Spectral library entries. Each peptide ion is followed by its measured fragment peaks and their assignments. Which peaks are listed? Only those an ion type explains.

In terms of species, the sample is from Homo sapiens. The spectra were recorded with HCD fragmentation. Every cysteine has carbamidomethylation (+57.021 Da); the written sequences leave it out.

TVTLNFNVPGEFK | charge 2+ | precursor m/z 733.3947
120.08: 0.02 <imm. F>
129.10: 0.04 <y(1)-H2O>
130.09: 0.02 <y(1)-NH3>
147.11: 0.03 <y(1)>
155.08: 0.02 <internal PG>
173.13: 0.50 <a(2)>
183.12: 0.01 <b(2)-H2O>
187.15: 0.21 <internal TL-CO>
197.13: 0.01 <internal VP>
201.13: 0.26 <b(2)>
215.14: 0.08 <internal TL>
228.14: 0.03 <internal LN>
234.13: 0.03 <internal NF-CO>
262.12: 0.07 <internal NF>
276.17: 0.02 <y(2)-H2O>
284.13: 0.09 <internal PGE>
284.16: 0.18 <b(3)-H2O>
294.19: 0.12 <y(2)>
302.18: 0.18 <b(3)>
311.18: 0.01 <internal NVP>
329.19: 0.06 <internal TLN>
376.17: 0.04 <internal NFN>
383.20: 0.01 <internal VPGE>
397.25: 0.06 <b(4)-H2O>
405.22: 0.02 <y(3)-H2O>
415.26: 0.01 <b(4)>
423.23: 0.02 <y(3)>
431.20: 0.08 <internal PGEF>
475.24: 0.04 <internal NFNV>
476.26: 0.02 <internal TLNF>
480.26: 0.04 <y(4)>
511.29: 0.02 <b(5)-H2O>
512.28: 0.03 <b(5)-NH3>
529.31: 0.01 <b(5)>
559.30: 0.06 <y(5)-H2O>
577.31: 1.00 <y(5)>
658.37: 0.02 <b(6)-H2O>
659.35: 0.01 <b(6)-NH3>
676.38: 0.13 <b(6)>
772.41: 0.01 <b(7)-H2O>
773.40: 0.03 <b(7)-NH3>
790.42: 0.17 <b(7)>
872.47: 0.02 <b(8)-NH3>
889.49: 0.02 <b(8)>
937.49: 0.18 <y(8)>
1034.51: 0.04 <y(9)-NH3>
1051.54: 0.28 <y(9)>
1147.60: 0.01 <y(10)-NH3>
1164.62: 0.09 <y(10)>
1248.65: 0.02 <y(11)-NH3>
1265.67: 0.15 <y(11)>
Probability: 99%